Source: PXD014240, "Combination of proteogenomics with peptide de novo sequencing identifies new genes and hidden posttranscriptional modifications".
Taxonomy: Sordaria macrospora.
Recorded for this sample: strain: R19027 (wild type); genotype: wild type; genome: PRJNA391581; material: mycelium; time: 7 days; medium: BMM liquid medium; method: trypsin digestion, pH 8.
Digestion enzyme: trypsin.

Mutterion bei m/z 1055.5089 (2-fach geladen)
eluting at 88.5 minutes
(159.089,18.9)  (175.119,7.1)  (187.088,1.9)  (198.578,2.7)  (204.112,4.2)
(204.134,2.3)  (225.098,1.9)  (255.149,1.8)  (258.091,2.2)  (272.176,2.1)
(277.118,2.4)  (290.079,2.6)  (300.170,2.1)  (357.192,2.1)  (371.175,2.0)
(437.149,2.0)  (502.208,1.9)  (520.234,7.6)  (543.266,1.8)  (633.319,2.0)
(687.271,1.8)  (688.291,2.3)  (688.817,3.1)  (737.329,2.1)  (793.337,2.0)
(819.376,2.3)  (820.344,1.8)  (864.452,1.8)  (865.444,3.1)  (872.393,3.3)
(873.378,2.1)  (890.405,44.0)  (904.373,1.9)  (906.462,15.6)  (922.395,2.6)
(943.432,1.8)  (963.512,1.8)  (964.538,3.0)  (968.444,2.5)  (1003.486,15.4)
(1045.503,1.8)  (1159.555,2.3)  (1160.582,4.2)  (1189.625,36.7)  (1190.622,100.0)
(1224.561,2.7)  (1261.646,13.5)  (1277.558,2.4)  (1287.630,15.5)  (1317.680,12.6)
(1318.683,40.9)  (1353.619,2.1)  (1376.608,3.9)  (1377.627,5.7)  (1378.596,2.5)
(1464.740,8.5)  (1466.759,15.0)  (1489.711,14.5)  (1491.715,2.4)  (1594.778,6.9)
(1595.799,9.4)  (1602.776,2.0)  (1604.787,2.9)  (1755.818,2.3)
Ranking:
1) GLWC(+57.02)EFGAPEVNALEYVR, probability 0.90
PTMs: carbamidomethylation on C4
Elemental formula: C96H140N24O28S
Precursor error: +2.0 ppm
Explained intensity: 18%
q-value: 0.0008
Protein: Protein kinase domain-containing protein (SMACR_02970, A0A8S9A330)
Protein positions: 380-397
Neutral mass: 2109.003 Da
Annotated peaks: [(1189.63, "y10"), (159.09, "imm. W"), (1317.68, "y12"), (1464.74, "y13"), (175.12, "y1"), (357.19, "b3"), (793.34, "b6"), (864.45, "y7"), (963.51, "y8")]
Likely also present: SHNYFGLNSEQVIIFEQGVLPC(+57.02)ISNDGK, charge 3, m/z 1055.85; its peaks: y2 204.13, b2 225.10, b4 502.21, y5 520.23, y6 633.32, b7 819.38, y8 890.41, y9 1003.49, b11 1277.56, y12 1287.63, b13 1489.71